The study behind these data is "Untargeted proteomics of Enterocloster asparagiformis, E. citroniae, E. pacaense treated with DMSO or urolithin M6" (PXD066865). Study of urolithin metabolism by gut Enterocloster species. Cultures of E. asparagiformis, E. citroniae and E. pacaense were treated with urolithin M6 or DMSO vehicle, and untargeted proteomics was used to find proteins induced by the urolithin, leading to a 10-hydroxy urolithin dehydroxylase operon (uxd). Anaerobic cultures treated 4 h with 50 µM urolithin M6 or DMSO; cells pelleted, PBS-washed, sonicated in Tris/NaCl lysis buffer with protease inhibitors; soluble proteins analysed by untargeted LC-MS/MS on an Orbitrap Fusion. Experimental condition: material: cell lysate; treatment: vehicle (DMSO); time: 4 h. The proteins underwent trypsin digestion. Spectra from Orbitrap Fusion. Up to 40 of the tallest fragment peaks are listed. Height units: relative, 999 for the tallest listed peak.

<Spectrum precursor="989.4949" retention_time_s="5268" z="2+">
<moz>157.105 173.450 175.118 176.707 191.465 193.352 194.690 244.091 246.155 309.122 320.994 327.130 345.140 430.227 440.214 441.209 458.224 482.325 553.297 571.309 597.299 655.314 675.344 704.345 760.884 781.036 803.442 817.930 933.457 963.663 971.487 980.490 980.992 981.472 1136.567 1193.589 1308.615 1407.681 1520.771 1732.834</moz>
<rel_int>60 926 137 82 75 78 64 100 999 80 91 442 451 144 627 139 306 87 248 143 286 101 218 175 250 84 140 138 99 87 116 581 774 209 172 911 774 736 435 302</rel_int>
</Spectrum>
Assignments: [(175.118, "y1"), (246.155, "y2"), (675.344, "y6"), (803.442, "y7"), (1136.567, "y10"), (1193.589, "y11"), (597.299, "y11^2+"), (1308.615, "y12"), (1407.681, "y13"), (704.345, "y13^2+"), (1520.771, "y14"), (760.884, "y14^2+"), (244.091, "b2"), (345.140, "b3"), (458.224, "b4"), (571.309, "b5"), (1732.834, "b16"), (327.130, "b3-18"), (440.214, "b4-18"), (553.297, "b5-18"), (971.487, "b9-18"), (430.227, "a4"), (980.490, "prec-18^2+"), (980.992, "prec-17^2+")]
Candidates, best first:
1) ENTIIVDGFGEKSNIDAR, almost certain
Modified residues: none; Molecular formula: C84H136N24O31; Precursor error: -2.6 ppm; Explained intensity: 80%; Bonds covered: 11 of 17; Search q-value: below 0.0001; From protein: Chaperonin GroEL (groL, C0CXN0); Neutral mass: 1976.975 Da; Stretches of unproven order: E1-N2, F9-E11, S13-D16